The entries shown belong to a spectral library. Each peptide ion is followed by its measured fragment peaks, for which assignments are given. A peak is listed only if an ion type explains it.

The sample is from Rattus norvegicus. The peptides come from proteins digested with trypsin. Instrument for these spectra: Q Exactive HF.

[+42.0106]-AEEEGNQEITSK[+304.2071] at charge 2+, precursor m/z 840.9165
[114.055]=129 (b1)
[241.082]=144 (int EE-H2O)
[243.097]=147 (b2)
[258.108]=52 (int QE)
[259.092]=238 (int EE)
[305.214]=80 (tag ion)
[370.124]=83 (int EEE-H2O)
[372.139]=181 (b3)
[388.135]=54 (int EEE)
[429.173]=66 (int EGNQ)
[451.320]=308 (y1)
[501.182]=109 (b4)
[538.352]=457 (y2)
[558.205]=63 (b5)
[621.389]=39 (y3-H2O)
[639.399]=1000 (y3)
[752.483]=517 (y4)
[800.306]=131 (b7)
[863.515]=68 (y5-H2O)
[881.526]=311 (y5)
[912.323]=61 (b8-NH3)
[992.559]=62 (y6-NH3)
[1009.585]=89 (y6)
[1123.627]=37 (y7)
[1163.623]=54 (y8-NH3)
[1180.645]=107 (y8)
Match probability: 99%

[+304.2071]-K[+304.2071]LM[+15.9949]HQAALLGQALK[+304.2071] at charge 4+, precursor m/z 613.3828
[110.071]=329 (H immonium)
[186.087]=52 (int GQ)
[305.214]=146 (tag ion)
[451.320]=695 (y1)
[564.404]=340 (y2)
[635.442]=198 (y3)
[850.600]=72 (b2)
[933.637]=59 (b3-CH4SO)
[997.636]=132 (b3)
[1070.696]=151 (b4-CH4SO)
[1106.700]=116 (a4)
[1134.695]=418 (b4)
[1198.755]=241 (b5-CH4SO)
[1234.758]=152 (a5)
[1262.752]=630 (b5)
[1269.792]=335 (b6-CH4SO)
[1305.796]=53 (a6)
[1333.790]=888 (b6)
[1340.829]=402 (b7-CH4SO)
[1376.832]=78 (a7)
[1387.804]=40 (b7-NH3)
[1404.827]=1000 (b7)
[1453.914]=124 (b8-CH4SO)
[1489.919]=67 (a8)
[1517.912]=250 (b8)
[1630.994]=48 (b9)
Match probability: 95%

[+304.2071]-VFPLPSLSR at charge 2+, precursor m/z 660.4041
[158.092]=21 (y1-NH3)
[175.119]=100 (y1)
[245.124]=28 (y2-NH3)
[280.165]=22 (y5++)
[298.176]=20 (int LPS)
[305.214]=65 (tag ion)
[358.210]=22 (y3-NH3)
[376.288]=80 (a1)
[385.208]=17 (int PSLS)
[404.283]=205 (b1)
[523.356]=18 (a2)
[542.293]=93 (y5-NH3)
[551.351]=195 (b2)
[559.320]=81 (y5)
[648.404]=17 (b3)
[733.494]=48 (a4)
[752.429]=35 (y7-NH3)
[761.488]=164 (b4)
[769.456]=225 (y7)
[898.513]=15 (y8-H2O)
[899.498]=43 (y8-NH3)
[916.524]=252 (y8)
[927.563]=15 (b6-H2O)
[945.573]=24 (b6)
[1319.800]=1000 (prec)
Match probability: 99%

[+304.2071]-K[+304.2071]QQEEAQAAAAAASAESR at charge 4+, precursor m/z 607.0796
[115.086]=82 (int AA-CO)
[143.081]=95 (int AA)
[158.092]=22 (y1-NH3)
[159.076]=20 (int AS)
[175.119]=59 (y1)
[183.076]=23 (int EA-H2O)
[200.103]=81 (int AQ)
[201.087]=22 (int EA)
[214.118]=53 (int AAA)
[245.124]=25 (y2-NH3)
[262.151]=120 (y2)
[305.214]=29 (tag ion)
[391.193]=40 (y3)
[462.230]=85 (y4)
[549.262]=287 (y5)
[620.299]=368 (y6)
[691.336]=411 (y7)
[737.515]=106 (b1)
[762.374]=348 (y8)
[833.410]=303 (y9)
[865.574]=176 (b2)
[904.447]=144 (y10)
[975.484]=84 (y11)
[993.633]=283 (b3)
[1094.680]=35 (a4)
[1105.651]=25 (b4-NH3)
[1122.675]=484 (b4)
[1223.723]=58 (a5)
[1234.693]=30 (b5-NH3)
[1251.718]=1000 (b5)
[1294.760]=62 (a6)
[1304.741]=72 (b6-H2O)
[1322.755]=781 (b6)
[1422.818]=122 (a7)
[1432.801]=66 (b7-H2O)
[1450.814]=899 (b7)
[1493.853]=29 (a8)
[1503.836]=36 (b8-H2O)
[1504.826]=45 (b8-NH3)
[1521.850]=856 (b8)
[1575.863]=47 (b9-NH3)
[1592.887]=354 (b9)
[1646.899]=21 (b10-NH3)
[1663.922]=118 (b10)
Match probability: 99%

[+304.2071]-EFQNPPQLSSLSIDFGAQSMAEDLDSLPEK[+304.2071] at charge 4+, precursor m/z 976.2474
[120.081]=107 (F immonium)
[173.128]=27 (int LS-CO)
[201.123]=40 (int LS)
[226.119]=33 (int PQ)
[305.214]=45 (tag ion)
[316.114]=31 (int AED)
[320.124]=27 (int DFG)
[323.172]=141 (int PPQ)
[434.257]=89 (b1)
[436.255]=66 (int PPQL)
[451.320]=195 (y1)
[523.288]=46 (int PPQLS)
[580.363]=93 (y2)
[581.326]=80 (b2)
[677.416]=960 (y3)
[681.389]=34 (a3)
[709.384]=269 (b3)
[790.498]=55 (y4)
[795.432]=105 (a4)
[806.402]=57 (b4-NH3)
[823.427]=1000 (b4)
[877.532]=54 (y5)
[920.480]=95 (b5)
[992.559]=47 (y6)
[1017.534]=30 (b6)
[1128.564]=60 (b7-NH3)
[1145.591]=104 (b7)
[1220.670]=54 (y8)
[1241.646]=26 (b8-NH3)
[1258.675]=131 (b8)
[1345.709]=26 (b9)
Match probability: 99%